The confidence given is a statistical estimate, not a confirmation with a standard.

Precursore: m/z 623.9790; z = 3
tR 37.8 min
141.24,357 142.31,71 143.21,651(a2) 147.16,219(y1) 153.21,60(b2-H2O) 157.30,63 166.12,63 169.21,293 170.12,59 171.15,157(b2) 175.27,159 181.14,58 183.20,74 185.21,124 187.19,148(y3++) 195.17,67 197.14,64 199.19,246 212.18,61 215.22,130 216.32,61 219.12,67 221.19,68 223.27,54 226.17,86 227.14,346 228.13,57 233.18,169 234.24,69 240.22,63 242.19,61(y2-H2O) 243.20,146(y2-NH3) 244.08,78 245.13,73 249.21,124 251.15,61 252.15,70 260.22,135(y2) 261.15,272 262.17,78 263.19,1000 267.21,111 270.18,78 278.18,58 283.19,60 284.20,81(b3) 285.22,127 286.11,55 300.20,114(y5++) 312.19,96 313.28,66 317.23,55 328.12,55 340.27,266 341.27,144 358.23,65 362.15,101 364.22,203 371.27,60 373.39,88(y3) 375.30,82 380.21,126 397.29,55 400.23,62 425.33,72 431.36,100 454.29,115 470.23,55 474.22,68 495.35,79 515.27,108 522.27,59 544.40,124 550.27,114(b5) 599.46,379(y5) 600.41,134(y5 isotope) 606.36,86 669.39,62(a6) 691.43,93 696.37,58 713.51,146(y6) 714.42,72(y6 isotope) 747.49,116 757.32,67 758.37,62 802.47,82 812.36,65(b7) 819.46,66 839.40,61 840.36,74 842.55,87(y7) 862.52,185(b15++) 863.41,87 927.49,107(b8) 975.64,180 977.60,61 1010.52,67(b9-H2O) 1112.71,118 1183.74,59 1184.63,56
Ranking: {"GLLEHFDDTENPELLK": "confident, 99%"}
Mods: none
Chemical formula: C83H128N20O29
Calculated monoisotopic mass: 1868.9156 Da
Protein's organism: Apis mellifera
Termini: one end was not made by the enzyme
Order taken from the database: G1-L2, E4-H5, F6-D7, P12-E13

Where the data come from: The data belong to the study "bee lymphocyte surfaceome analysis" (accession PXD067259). Origin (species): Apis mellifera. The study maps the cell surface proteome (surfaceome) of honey bee hemocytes to catalogue proteins that mediate immune cell interactions. Hemocytes were shaved with trypsin to release surface peptides, which were analysed by shotgun proteomics alongside transcriptomics. Enzyme: trypsin. Spectra were acquired by HCD fragmentation; the instrument was Orbitrap Exploris 240. Fragments were measured at unit resolution, so match them within 0.5 m/z.